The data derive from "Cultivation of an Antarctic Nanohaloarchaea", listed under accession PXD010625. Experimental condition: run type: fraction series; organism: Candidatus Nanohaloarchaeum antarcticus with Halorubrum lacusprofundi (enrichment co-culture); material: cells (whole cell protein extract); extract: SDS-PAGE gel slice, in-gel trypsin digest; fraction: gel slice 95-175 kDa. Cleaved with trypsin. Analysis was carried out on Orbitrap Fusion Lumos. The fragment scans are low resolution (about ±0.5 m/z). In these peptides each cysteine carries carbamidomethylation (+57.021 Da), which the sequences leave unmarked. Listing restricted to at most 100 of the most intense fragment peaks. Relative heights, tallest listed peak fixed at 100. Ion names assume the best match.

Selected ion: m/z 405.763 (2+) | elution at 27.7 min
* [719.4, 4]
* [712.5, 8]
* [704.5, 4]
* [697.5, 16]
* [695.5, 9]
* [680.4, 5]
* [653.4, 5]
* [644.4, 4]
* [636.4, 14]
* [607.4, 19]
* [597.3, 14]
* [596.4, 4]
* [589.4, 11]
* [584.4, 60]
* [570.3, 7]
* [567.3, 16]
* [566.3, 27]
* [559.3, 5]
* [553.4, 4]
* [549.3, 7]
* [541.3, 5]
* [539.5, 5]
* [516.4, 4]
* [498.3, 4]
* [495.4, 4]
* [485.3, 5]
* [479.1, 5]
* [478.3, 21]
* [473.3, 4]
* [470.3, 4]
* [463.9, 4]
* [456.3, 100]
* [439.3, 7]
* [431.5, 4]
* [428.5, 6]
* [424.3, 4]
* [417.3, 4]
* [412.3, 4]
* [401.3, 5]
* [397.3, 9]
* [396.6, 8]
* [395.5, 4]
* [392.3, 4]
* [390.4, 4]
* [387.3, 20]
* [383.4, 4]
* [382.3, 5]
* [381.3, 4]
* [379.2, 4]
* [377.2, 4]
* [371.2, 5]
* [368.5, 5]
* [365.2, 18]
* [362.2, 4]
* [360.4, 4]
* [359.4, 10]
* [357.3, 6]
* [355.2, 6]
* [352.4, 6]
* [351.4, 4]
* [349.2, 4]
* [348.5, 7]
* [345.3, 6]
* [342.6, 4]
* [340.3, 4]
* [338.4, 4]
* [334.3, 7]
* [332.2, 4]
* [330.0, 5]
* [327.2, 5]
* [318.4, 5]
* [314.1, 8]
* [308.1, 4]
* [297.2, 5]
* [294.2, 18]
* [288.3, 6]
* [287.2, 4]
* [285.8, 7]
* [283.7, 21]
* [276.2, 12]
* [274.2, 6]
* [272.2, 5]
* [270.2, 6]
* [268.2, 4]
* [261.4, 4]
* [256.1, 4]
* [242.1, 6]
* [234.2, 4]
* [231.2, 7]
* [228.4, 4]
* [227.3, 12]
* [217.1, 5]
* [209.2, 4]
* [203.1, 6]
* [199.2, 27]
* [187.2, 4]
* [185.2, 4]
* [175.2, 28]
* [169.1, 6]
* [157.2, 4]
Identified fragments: y4 456.3; y5 584.4; y1 175.2; a2 199.2; y6 697.5; b6 636.4; b2 227.3; y3 359.4; y2 288.3; b3 355.2; a3 327.2; y1-18 157.2; b2-18 209.2
Candidate sequences:
1. LLQPAIR: 0.99
PTMs: none; Theoretical neutral mass: 809.5123 Da; Intensity explained: 34%; Measured neutral mass: 809.511 Da; Order taken from the database: none